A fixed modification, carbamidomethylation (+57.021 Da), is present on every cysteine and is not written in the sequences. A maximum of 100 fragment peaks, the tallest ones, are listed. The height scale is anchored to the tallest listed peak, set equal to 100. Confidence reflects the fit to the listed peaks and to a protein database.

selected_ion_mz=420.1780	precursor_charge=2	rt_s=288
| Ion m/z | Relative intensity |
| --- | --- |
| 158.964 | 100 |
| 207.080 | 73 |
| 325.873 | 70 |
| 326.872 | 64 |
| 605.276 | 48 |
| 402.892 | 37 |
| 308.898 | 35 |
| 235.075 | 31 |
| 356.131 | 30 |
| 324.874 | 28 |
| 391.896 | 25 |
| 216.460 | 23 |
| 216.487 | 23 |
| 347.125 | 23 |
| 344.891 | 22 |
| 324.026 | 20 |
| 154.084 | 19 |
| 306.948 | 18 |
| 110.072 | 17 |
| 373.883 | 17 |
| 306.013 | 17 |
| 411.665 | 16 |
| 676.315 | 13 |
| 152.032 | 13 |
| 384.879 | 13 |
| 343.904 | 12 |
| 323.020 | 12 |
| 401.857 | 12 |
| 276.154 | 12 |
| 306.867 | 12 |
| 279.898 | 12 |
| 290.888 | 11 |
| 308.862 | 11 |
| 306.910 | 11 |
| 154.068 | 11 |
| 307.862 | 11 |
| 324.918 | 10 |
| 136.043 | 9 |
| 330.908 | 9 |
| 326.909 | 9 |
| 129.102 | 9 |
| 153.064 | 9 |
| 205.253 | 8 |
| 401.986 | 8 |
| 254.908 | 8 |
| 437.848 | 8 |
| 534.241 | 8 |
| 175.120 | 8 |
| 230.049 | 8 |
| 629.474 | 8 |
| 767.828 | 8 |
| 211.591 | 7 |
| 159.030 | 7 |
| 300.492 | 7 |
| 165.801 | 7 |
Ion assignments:
129.102 → y1-H2O+
207.080 → a2+
235.075 → b2+
276.154 → y2+
411.665 → precursor-NH3++
605.276 → y5+
Call: M[Oxidation]SEEAEK
Estimated probability: 70%
Also possible: none close
Measured neutral mass: 838.341 Da

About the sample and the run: Taxonomy: Homo sapiens. The protease here was trypsin. The instrument in this experiment was Q Exactive; ions were fragmented by HCD.